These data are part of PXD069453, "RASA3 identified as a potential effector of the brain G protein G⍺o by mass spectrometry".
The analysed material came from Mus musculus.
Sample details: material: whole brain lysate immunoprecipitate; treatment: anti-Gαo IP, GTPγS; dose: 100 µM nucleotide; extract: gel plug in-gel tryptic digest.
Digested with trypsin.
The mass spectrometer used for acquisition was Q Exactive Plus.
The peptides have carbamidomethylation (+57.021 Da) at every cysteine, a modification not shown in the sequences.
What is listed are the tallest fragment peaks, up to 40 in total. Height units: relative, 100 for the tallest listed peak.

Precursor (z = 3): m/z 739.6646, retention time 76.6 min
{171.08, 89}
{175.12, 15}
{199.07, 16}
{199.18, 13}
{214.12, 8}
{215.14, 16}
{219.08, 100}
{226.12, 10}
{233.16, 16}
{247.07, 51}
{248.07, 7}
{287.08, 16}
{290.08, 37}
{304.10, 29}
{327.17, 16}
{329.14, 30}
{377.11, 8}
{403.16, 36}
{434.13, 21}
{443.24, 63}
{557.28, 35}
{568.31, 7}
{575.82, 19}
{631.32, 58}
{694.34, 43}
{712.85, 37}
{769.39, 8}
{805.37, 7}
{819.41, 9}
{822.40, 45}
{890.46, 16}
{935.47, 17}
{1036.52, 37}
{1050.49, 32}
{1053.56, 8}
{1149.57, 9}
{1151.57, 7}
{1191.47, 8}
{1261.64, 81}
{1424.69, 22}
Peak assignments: 175.12 (y1+) | 443.24 (y4+) | 557.28 (y5+) | 694.34 (y6+) | 822.40 (y7+) | 935.47 (y8+) | 1036.52 (y9+) | 1261.64 (y11+) | 631.32 (y11++) | 1424.69 (y12+) | 712.85 (y12++) | 769.39 (y13++) | 247.07 (b2+) | 304.10 (b3+) | 805.37 (y7-NH3+) | 219.08 (a2+) | 215.14 (internal-TI) | 226.12 (internal-PQ) | 248.07 (internal-SC) | 290.08 (internal-CE) | 327.17 (internal-PQT) | 377.11 (internal-SCE) | 403.16 (internal-CEI) | 434.13 (internal-GSCE) | 568.31 (internal-PQTIQ)
Top candidate: DMGSCEIYPQTIQHNPNGR
Confidence in the match: firm
PTMs: only the fixed ones | Formula: C91H141N29O32S2 | Precursor error: -0.9 ppm | Bond coverage: 12 of 18 | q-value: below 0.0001 | From protein: Coatomer subunit beta' (Copb2, O55029) | Location: 347-365 | Neutral mass: 2215.972 Da